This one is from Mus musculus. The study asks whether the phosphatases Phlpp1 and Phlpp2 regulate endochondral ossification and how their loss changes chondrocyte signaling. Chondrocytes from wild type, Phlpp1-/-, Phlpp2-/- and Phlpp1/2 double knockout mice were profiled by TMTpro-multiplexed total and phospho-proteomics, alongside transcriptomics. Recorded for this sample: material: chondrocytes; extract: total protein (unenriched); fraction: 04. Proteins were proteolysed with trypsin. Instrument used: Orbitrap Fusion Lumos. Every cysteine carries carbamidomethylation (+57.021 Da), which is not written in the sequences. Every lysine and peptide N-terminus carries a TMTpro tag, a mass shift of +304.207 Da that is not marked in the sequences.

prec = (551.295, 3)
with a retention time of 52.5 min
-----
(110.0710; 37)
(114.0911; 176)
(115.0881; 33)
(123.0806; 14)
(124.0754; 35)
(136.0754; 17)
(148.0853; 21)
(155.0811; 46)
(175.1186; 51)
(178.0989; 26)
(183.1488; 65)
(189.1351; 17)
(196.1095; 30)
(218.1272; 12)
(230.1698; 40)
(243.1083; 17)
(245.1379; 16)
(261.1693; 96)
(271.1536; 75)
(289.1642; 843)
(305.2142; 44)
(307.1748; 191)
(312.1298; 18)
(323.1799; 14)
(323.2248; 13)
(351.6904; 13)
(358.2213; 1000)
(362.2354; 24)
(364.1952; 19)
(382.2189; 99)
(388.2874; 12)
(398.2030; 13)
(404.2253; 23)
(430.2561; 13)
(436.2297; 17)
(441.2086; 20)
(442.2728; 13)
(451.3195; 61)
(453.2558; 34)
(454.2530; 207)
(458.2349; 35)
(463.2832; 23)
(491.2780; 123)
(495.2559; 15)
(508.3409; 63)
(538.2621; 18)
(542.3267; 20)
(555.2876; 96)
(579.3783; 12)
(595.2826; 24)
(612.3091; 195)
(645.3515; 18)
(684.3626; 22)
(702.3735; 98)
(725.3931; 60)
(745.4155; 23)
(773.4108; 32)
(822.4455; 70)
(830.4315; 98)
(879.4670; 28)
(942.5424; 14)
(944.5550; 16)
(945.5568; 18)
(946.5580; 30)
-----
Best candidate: GEPGGAGPIGPPGER
Confidence: confident, 99%
PTMs: only the fixed ones; Elemental formula: C65[13C]7H115N19[15N]2O23; Calculated monoisotopic mass: 1650.8650 Da; Share of listed intensity explained: 24%; Bond coverage: 11 of 14; From protein: Collagen alpha-1(II) chain (Col2a1, P28481); Location: 495-509; Species: Mus musculus; Neutral mass: 1650.863 Da; Stretches of unproven order: P3-G4, P12-E14
Explained peaks:
mz,ion
175.1186,y1
243.1083,internal GGAG
305.2142,tag ion
362.2354,b1
441.2086,y4-NH3
458.2349,y4
463.2832,a2
491.2780,b2
495.2559,y11-H2O++
538.2621,y5-NH3
555.2876,y5
595.2826,y6-NH3
612.3091,y6
645.3515,b4
684.3626,b5-H2O
702.3735,b5
725.3931,y7
745.4155,a6
773.4108,b6
822.4455,y8
830.4315,b7
879.4670,y9